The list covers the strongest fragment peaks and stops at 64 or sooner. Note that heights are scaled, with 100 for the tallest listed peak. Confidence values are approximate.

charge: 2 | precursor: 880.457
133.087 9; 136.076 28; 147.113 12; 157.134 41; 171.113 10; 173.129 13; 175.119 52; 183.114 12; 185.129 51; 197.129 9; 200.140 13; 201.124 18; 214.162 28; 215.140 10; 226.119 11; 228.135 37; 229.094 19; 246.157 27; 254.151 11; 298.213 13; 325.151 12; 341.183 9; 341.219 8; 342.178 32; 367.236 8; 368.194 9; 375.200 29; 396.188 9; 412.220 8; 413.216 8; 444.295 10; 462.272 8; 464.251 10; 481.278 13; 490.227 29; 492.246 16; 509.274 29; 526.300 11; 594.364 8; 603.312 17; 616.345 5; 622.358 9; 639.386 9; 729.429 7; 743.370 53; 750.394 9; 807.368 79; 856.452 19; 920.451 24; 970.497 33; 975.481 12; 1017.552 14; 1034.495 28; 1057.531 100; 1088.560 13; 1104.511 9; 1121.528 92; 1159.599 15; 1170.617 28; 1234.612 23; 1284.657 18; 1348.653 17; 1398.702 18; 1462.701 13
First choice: unidentified
Observed mass: 1758.899 Da

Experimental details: Recorded for this sample: organism: Homo sapiens (ancient); material: dental calculus; extract: demineralized, SP3 protein extraction. The enzyme used for digestion was trypsin. The mass spectrometer used for acquisition was Q Exactive.